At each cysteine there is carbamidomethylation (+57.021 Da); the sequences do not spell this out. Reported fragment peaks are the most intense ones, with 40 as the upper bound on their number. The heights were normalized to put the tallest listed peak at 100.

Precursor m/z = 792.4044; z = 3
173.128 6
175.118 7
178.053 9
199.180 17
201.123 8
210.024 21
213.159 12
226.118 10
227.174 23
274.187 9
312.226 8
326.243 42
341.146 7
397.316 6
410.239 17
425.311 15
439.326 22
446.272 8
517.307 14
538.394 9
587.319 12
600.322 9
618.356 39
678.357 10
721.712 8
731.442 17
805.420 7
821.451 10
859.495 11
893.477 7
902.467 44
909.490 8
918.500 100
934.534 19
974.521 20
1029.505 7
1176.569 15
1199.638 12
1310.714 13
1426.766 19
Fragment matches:
618.356 → y6
974.521 → y9
731.442 → y7
1176.569 → b10
517.307 → y5
1199.638 → y11
587.319 → int(PKVDF)
859.495 → y8
600.322 → y11 2+
201.123 → b2
446.272 → y4
893.477 → y16 2+
1029.505 → b9
341.146 → int(PQD)
175.118 → y1
173.128 → a2
Plausible peptides: {"ISQCTPKVDFPQDQLTALTGR": "almost certain"}
Modified residues: only the fixed ones
Molecular formula: C102H167N29O34S
Calculated mass: 2374.1951 Da
Mass error: -1.6 ppm
Explained intensity: 30%
Backbone bonds with an ion: 11 of 20
Observed mass: 2374.191 Da
Termini: one end was not made by the enzyme
Order taken from the database: I1-S2, Q3-T5, P6-D9, P11-Q12, L18-G20

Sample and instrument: The study covers Homo sapiens and Mus musculus. The digesting enzyme was trypsin. The instrument used was Q Exactive.